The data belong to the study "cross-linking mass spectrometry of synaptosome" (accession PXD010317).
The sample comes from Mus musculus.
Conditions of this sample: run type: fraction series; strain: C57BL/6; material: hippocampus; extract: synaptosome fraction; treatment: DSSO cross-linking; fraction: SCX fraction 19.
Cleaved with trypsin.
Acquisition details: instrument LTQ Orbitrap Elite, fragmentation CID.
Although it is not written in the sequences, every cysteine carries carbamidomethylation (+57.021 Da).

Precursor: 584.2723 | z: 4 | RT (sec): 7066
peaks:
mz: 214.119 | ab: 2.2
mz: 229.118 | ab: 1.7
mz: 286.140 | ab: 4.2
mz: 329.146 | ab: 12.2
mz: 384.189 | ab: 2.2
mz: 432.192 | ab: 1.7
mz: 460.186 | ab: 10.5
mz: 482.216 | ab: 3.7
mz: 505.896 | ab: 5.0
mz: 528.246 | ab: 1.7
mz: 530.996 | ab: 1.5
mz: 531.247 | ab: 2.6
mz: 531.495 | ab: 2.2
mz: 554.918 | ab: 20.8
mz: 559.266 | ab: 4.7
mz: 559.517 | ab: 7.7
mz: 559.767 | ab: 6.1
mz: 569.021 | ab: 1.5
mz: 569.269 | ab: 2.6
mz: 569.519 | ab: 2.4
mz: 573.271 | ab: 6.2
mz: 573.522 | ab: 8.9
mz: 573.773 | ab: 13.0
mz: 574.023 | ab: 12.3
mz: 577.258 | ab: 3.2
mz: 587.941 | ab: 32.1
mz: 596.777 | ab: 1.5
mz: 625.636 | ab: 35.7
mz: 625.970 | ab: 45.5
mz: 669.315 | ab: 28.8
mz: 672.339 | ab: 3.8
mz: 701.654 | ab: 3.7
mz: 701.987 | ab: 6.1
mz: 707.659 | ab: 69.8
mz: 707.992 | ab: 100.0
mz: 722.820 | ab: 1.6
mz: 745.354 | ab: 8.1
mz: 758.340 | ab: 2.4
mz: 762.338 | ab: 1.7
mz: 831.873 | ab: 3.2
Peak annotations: 707.992: y(19)^3+ isotope; 707.659: y(19)^3+; 625.970: y(17)^3+ isotope; 625.636: y(17)^3+; 587.941: y(16)^3+; 669.315: y(18)^3+; 554.918: y(15)^3+; 329.146: b(3); 460.186: b(4); 745.354: y(20)^3+; 559.517: y(20)^4+ isotope; 573.271: b(5); 559.767: y(20)^4+ 2nd isotope; 505.896: y(14)^3+; 559.266: y(20)^4+; 672.339: b(6); 482.216: y(13)^3+; 831.873: y(15)^2+; 577.258: y(5); 531.247: y(19)^4+ isotope; 758.340: y(14)^2+; 214.119: b(2); 531.495: y(19)^4+ 2nd isotope; 229.118: int LD; 762.338: y(7); 528.246: y(10)^2+; 432.192: a(4); 722.820: y(13)^2+; 596.777: y(11)^2+; 530.996: y(19)^4+
What it could be:
* [+43.0058]-GLDMLVFAHDHVGHGQSEGER, probability 0.80
Precursor neutral mass: 2333.060 Da